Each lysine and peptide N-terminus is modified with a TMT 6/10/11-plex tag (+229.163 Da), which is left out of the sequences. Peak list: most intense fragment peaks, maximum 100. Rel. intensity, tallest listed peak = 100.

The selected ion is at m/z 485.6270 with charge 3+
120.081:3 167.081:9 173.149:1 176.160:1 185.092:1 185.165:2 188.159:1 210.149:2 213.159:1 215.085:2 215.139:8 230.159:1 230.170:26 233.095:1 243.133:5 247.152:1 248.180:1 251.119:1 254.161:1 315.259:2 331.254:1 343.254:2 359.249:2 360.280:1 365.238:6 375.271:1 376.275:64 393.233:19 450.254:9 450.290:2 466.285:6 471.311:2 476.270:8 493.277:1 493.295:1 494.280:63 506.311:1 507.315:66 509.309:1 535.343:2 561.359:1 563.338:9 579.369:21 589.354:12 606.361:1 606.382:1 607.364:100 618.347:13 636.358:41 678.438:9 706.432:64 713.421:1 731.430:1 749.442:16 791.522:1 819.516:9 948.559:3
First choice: YTLVLEMK [0.99]
Explained intensity: 89%; Backbone bonds with an ion: 7 of 7; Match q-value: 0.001; From protein: Mitochondrial import inner membrane translocase subunit TIM50-C (ttm50, Q9W4V8); Position in protein: 229-236; Species: Drosophila melanogaster; Neutral mass: 1453.859 Da; Order not fixed by the main ion series: none
Annotation: y1 376.275, y2 507.315, y2++ 254.161, y3 636.358, y4 749.442, b1 393.233, b2 494.280, b3 607.364, b4 706.432, b5 819.516, b6 948.559, y1-NH3 359.249, y3-H2O 618.347, y4-H2O 731.430, b2-H2O 476.270, b3-H2O 589.354, a1 365.238, a2 466.285, a3 579.369, a4 678.438, a5 791.522, int(LV-CO) 185.165, int(LV) 213.159, int(TL) 215.139, int(LE) 243.133, intact tag 230.170

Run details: Sampled organism(s): Drosophila melanogaster. Experimental condition: run type: fraction series; strain: w1118; material: thorax (skeletal muscle), male; mixed conditions: age 1 week and 8 weeks; fraction: 7. The protein sample was treated with trypsin for digestion. Spectra from Orbitrap Fusion, fragmentation method HCD.